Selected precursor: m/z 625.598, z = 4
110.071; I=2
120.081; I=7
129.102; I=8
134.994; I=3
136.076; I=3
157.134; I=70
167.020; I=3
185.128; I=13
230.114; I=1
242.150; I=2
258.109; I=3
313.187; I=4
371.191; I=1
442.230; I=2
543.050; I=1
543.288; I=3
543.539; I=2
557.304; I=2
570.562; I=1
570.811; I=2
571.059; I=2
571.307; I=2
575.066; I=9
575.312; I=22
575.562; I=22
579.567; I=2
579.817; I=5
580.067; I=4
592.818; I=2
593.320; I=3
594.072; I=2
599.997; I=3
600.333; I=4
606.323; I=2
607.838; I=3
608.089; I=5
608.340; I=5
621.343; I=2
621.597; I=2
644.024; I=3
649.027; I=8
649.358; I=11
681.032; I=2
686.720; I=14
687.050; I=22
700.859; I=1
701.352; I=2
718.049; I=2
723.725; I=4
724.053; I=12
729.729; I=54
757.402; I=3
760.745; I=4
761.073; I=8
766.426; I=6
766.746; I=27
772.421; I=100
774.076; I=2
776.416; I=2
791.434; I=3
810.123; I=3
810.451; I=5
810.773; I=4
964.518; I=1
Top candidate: AIQELFKRISEQFTAMFRRK, probability 99%
Formula: C113H183N33O29S
Theoretical neutral mass: 2498.3580 Da
Share of listed intensity explained: 69%
Bond coverage: 10 of 19
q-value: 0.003
Residues whose order the peaks leave open: S10-E11, Q12-K20
Interpreted peaks: y_9++ 592.818, y_11++ 700.859, y_12++ 757.402, y_13+++ 557.304, y_14+++ 599.997, y_15+++ 649.027, y_16+++ 686.720, y_17+++ 729.729, y_18+++ 772.421, y_18++++ 579.567, y_19++++ 607.838, b_2 185.128, b_3 313.187, b_4 442.230, y_1-H2O 129.102, y_6-NH3 791.434, y_15-NH3++ 964.518, a_2 157.134, precursor-NH3++++ 621.343, int(QE-CO) 230.114, int(IQ) 242.150, int(QE) 258.109, int(IQE) 371.191, F immonium 120.081, y_18++++ iso1 579.817, y_18++++ iso2 580.067, y_9++ iso1 593.320, y_14+++ iso1 600.333, y_19++++ iso1 608.089, y_19++++ iso2 608.340, precursor-NH3++++ iso1 621.597, y_15+++ iso1 649.358, y_16+++ iso1 687.050

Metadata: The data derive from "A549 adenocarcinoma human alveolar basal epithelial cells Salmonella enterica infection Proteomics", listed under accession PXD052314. Organisms in this study: Escherichia coli and Homo sapiens. Recorded for this sample: strain: A549; material: cells. The samples were not digested with a protease. Acquired on Orbitrap Exploris 480 with HCD.